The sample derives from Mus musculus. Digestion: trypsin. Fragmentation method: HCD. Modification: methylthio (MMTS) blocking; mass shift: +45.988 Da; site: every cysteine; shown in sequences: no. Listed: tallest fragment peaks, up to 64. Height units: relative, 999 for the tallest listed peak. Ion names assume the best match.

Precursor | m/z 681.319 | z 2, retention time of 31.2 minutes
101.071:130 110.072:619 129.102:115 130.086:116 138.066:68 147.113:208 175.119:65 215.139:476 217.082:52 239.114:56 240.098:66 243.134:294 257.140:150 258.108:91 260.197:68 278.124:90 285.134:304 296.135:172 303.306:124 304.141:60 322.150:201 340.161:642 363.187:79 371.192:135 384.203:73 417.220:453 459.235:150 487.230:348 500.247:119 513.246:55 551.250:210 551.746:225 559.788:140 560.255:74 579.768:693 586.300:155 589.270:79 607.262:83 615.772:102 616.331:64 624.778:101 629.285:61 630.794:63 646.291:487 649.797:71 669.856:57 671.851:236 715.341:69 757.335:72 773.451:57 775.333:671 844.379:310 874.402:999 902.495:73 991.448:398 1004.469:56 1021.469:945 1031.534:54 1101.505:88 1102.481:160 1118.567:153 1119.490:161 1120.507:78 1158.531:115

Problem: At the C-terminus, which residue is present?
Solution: Lysine [K].

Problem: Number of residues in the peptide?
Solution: A total of 11 residues.

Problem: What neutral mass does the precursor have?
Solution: 1360.623 Da, the result of (m/z minus 1.00728) times 2.

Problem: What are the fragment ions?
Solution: 147.11 [y1]; 363.19 [y3]; 500.25 [y4]; 629.29 [y5]; 844.38 [y7]; 991.45 [y8]; 560.26 [y9^2+]; 624.78 [y10^2+]; 243.13 [b2]; 371.19 [b3]; 129.10 [y1-18]; 130.09 [y1-17]; 1101.51 [y9-18]; 1102.48 [y9-17]; 551.25 [y9-18^2+]; 551.75 [y9-17^2+]; 615.77 [y10-18^2+]; 715.34 [b6-18]; 215.14 [a2]; 101.07 [imm(Q)]; 110.07 [imm(H)]

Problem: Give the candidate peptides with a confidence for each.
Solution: IEQFSQEHSEK (99%)
Likely also present: TTHFVEGGDAGNR/2 at m/z 680.82, with 175.12 [y1]; 340.16 [b3]; 417.22 [y4]; 487.23 [b4]; 586.30 [b5]; 589.27 [y6]; 646.29 [y7]; 775.33 [y8]; 874.40 [y9]; 1021.47 [y10]; 1158.53 [y11]